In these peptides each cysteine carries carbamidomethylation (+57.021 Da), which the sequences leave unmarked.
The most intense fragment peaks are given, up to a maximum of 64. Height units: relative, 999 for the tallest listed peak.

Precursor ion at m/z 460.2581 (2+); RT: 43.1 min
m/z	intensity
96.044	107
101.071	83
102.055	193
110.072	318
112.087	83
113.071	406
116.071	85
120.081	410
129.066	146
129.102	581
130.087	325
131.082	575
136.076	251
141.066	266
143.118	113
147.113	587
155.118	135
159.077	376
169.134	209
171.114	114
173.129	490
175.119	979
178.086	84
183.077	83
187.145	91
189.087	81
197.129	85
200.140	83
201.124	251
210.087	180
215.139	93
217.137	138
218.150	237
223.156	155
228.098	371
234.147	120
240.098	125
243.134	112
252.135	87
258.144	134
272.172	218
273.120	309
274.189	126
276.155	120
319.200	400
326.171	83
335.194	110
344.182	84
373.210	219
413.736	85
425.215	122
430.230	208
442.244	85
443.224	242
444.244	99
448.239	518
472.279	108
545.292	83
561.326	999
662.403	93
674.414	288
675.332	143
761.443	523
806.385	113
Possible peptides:
#1 GTSLIETAK (0.99)
Formula: C39H70N10O15 | Monoisotopic mass: 918.5022 Da | Error: -0.6 ppm | Intensity explained: 50% | Cleavages seen: 7 of 8 | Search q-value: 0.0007 | Precursor neutral mass: 918.502 Da | Order not fixed by the main ion series: G1-T2
Peak identities: imm E (102.055) | y1-H2O (129.102) | y1-NH3 (130.087) | a2 (131.082) | b2-H2O (141.066) | y1 (147.113) | b2 (159.077) | internal TS (189.087) | y2-H2O (200.140) | y2-NH3 (201.124) | internal IE-CO (215.139) | y2 (218.150) | b3-H2O (228.098) | internal IE (243.134) | y3 (319.200) | internal IET-H2O (326.171) | internal IET (344.182) | y4-H2O (430.230) | y4 (448.239) | b5 (472.279) | y5 (561.326) | y6 (674.414) | y7 (761.443)

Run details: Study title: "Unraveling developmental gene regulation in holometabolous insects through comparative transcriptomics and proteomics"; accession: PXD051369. The sample derives from Bombyx mori. The protein sample was treated with trypsin for digestion. Instrument: Orbitrap Exploris 480; fragmentation: HCD.